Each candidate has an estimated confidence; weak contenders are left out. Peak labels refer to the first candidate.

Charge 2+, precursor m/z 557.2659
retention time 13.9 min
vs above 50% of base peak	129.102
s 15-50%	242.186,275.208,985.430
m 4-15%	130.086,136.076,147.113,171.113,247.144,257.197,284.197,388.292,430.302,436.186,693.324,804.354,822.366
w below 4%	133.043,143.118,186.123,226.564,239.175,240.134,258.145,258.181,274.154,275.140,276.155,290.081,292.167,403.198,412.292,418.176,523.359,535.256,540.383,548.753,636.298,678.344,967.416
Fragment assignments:
mz,ion
129.102,y1-H2O
130.086,y1-NH3
133.043,C(cam) immonium
136.076,Y immonium
147.113,y1
258.145,y2-H2O
274.154,b2-H2O
275.140,b2-NH3
276.155,y2
292.167,b2
403.198,b3-H2O
418.176,y3-H2O
436.186,y3
535.256,y4
548.753,parent-NH3 2+
636.298,y5
678.344,b6
693.324,y6
804.354,y7-H2O
822.366,y7
967.416,b8
985.430,y8
Likeliest peptide: KYEGTVC[+57.0215]EK
Match confidence: 99%
Could also be: none close
Modifications: carbamidomethylation on C7
Chemical formula: C47H76N12O17S
Theoretical neutral mass: 1112.5172 Da
Intensity explained: 61%
Cleavages seen: 8 of 8
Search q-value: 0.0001
Protein: DNA-directed RNA polymerase subunit beta' (rpoC, H9UF08)
Location: 71-79

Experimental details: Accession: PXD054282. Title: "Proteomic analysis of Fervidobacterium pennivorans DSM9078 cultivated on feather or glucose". The sample comes from Fervidobacterium pennivorans DSM 9078. Recorded for this sample: strain: DSM 9078; genome: CP003260. The sample was digested using trypsin. Tandem mass spectra were obtained on Orbitrap Exploris 480.